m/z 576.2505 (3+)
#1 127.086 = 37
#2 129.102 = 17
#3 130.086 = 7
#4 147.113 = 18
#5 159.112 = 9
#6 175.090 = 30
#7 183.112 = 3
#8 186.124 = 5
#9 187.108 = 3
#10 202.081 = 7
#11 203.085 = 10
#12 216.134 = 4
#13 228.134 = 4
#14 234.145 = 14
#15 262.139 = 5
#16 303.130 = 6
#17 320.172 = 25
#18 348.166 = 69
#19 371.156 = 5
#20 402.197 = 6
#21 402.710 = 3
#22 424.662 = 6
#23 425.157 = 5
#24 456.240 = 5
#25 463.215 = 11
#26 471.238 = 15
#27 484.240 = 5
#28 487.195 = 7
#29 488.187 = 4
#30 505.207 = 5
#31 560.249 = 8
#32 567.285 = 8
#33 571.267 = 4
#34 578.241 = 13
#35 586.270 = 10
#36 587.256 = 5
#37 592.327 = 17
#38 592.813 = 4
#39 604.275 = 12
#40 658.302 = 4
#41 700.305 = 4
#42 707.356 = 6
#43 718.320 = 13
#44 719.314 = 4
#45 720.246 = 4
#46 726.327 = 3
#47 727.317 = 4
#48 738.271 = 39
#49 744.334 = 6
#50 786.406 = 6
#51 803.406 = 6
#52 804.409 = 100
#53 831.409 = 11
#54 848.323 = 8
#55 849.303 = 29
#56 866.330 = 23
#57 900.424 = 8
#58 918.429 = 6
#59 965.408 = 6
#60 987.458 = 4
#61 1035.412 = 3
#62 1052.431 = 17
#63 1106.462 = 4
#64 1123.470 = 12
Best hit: AMTSNVASVQC[Carbamidomethyl]DNSDK (confidence 0.99)
Modified residues: carbamidomethylation on C11
Chemical formula: C66H111N21O29S2
Calculated monoisotopic mass: 1725.7298 Da
Cleavages seen: 11 of 15
Species: Homo sapiens
Order not shown by the fragments: A1-M2, T3-N5, S8-V9
What each peak is:
147.11 y1
262.14 y2
175.09 y3^2
463.22 y4
578.24 y5
738.27 y6
866.33 y7
1052.43 y9
1123.47 y10
203.09 b2
505.21 b5
604.28 b6
129.10 y1-H2O
130.09 y1-NH3
848.32 y7-H2O
849.30 y7-NH3
424.66 y7-H2O^2
425.16 y7-NH3^2
1035.41 y9-NH3
487.20 b5-H2O
586.27 b6-H2O
744.33 b8-H2O
303.13 int TSN
402.20 int TSNV

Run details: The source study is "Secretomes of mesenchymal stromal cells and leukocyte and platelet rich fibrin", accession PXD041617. Sample species: Homo sapiens. The digesting enzyme was trypsin. Instrument used: LTQ Orbitrap Elite. Fragmentation used: HCD.